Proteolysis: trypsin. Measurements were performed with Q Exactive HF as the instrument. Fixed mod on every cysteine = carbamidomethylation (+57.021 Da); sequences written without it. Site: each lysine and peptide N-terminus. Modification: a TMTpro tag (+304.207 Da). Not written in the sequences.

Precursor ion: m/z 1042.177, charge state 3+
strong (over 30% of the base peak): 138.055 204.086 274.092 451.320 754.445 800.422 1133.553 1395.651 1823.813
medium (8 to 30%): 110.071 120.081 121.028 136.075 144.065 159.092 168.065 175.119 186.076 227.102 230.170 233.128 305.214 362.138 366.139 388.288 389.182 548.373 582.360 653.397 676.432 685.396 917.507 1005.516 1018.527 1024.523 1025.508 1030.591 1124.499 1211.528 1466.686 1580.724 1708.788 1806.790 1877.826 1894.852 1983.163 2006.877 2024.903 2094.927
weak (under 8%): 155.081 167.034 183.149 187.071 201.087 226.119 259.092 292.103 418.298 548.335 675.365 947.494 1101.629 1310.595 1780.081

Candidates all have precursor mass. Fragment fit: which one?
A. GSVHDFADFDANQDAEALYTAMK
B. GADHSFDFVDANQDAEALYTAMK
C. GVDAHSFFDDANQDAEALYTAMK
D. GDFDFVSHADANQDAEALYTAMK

Chosen: A (GSVHDFADFDANQDAEALYTAMK).

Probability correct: 0.99
Annotated peaks: 110.07 is H immonium | 120.08 is F immonium | 136.08 is Y immonium | 187.07 is int. AD | 201.09 is int. AE | 305.21 is intact tag | 451.32 is y1 | 548.34 is b3 | 582.36 is y2 | 653.40 is y3 | 685.40 is b4 | 754.45 is y4 | 800.42 is b5 | 917.51 is y5 | 947.49 is b6 | 1018.53 is b7 | 1030.59 is y6 | 1101.63 is y7 | 1133.55 is b8 | 1395.65 is b10 | 1466.69 is b11 | 1580.72 is b12 | 1708.79 is b13 | 1806.79 is b14-NH3 | 1823.81 is b14 | 1877.83 is b15-NH3 | 1894.85 is b15 | 2006.88 is b16-NH3 | 2094.93 is b17